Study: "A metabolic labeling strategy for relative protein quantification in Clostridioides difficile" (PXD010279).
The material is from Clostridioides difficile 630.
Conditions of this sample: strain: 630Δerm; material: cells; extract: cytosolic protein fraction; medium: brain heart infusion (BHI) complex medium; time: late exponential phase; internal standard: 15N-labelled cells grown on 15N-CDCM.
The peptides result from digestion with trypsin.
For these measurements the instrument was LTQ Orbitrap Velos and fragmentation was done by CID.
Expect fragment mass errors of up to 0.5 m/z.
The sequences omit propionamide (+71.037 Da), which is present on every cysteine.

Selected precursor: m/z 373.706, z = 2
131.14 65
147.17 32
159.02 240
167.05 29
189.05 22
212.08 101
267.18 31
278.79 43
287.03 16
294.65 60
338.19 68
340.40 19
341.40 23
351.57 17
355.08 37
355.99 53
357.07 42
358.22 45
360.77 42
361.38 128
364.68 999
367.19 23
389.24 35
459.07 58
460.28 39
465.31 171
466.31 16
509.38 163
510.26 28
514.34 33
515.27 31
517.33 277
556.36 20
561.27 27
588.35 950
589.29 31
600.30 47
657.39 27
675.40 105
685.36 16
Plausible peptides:
1. ASAGAIEK: very strong, 99%
Modifications: none
Calculated mass: 745.3970 Da
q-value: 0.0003
Protein: Iron-sulfur protein (CD630_07300, Q189S3)
Observed mass: 745.397 Da
Residues the ladder does not order: G4-A5, I6-E7
Interpreted peaks:
| m/z | ion |
|---|---|
| 131.14 | a2 |
| 147.17 | y1 |
| 159.02 | b2 |
| 212.08 | b3-18 |
| 294.65 | y6^2 |
| 338.19 | y7^2 |
| 358.22 | b5 |
| 364.68 | prec-18^2 |
| 389.24 | y3 |
| 517.33 | y5 |
| 588.35 | y6 |
| 589.29 | y6 isotope |
| 600.30 | b7 |
| 657.39 | y7-18 |
| 675.40 | y7 |